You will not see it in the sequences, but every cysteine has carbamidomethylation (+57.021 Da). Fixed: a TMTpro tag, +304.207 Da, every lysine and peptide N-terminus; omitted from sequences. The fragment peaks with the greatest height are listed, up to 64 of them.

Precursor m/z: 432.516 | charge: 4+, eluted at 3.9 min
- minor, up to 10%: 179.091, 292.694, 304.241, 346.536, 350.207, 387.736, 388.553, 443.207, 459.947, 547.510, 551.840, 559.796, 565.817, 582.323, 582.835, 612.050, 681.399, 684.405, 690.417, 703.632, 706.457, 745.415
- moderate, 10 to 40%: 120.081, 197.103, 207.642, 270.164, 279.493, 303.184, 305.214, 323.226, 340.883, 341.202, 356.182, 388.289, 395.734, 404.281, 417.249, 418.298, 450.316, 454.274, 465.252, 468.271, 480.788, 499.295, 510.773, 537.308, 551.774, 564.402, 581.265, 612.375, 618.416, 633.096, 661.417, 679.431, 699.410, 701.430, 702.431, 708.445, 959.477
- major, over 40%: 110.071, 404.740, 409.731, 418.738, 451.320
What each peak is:
110.071 imm H
451.320 y1
418.738 b5^2+
409.731 b5-18^2+
612.375 b3
699.410 b4
305.214 intact tag
279.493 b5^3+
341.202 b4-18^2+
661.417 y3-18
564.402 y2
468.271 b6^2+
499.295 b2
679.431 y3
388.553 b8^3+
350.207 b4^2+
681.399 b4-18
582.323 b8^2+
Likeliest peptide: HGISHVIDLK
Confidence in the match: near certain, 99%
Mods: only the fixed ones; Chemical formula: C66[13C]14H133N17[15N]4O20; Theoretical neutral mass: 1726.0387 Da; Bonds covered: 8 of 9; Protein: FERM and PDZ domain-containing protein 3 (FRMPD3, Q5JV73); Location: 387-396; Protein's organism: Homo sapiens; Measured neutral mass: 1726.035 Da

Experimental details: Biological source: Homo sapiens. Digestion protease: trypsin. Instrument: Orbitrap Astral; fragmentation: HCD.